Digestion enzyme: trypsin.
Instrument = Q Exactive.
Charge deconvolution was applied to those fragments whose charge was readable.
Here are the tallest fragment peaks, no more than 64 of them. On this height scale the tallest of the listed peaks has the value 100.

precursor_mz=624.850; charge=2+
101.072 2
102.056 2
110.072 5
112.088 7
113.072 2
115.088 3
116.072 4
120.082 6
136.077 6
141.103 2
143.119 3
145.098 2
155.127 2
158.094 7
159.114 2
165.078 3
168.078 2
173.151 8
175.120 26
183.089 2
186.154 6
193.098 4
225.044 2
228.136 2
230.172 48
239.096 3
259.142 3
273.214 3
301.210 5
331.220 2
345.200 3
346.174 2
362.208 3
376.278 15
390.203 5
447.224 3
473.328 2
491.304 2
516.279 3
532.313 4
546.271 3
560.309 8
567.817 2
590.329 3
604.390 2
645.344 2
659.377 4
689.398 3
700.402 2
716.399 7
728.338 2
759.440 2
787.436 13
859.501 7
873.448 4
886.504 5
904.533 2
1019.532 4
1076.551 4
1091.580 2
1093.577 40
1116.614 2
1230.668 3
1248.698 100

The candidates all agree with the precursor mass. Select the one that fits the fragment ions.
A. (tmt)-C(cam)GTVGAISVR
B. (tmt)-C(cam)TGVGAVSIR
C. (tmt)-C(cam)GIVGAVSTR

Option C. Per candidate, the matched b and y ions number 4 for A, 3 for B and 12 for C.

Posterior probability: 99%
What each peak is: {"y1": 175.120, "y6": 590.329, "y7": 689.398, "y7 2+": 345.200, "y9": 859.501, "b1": 390.203, "b2": 447.224, "b3": 560.309, "b4": 659.377, "b5": 716.399, "b6": 787.436, "b7": 886.504, "y1-NH3": 158.094, "y2-NH3": 259.142, "y3-NH3": 346.174, "y5-NH3": 516.279, "a1": 362.208, "a3": 532.313, "a6": 759.440, "precursor": 1248.698, "int. VGA": 228.136, "immonium R-NH3": 112.088, "tag ion": 230.172}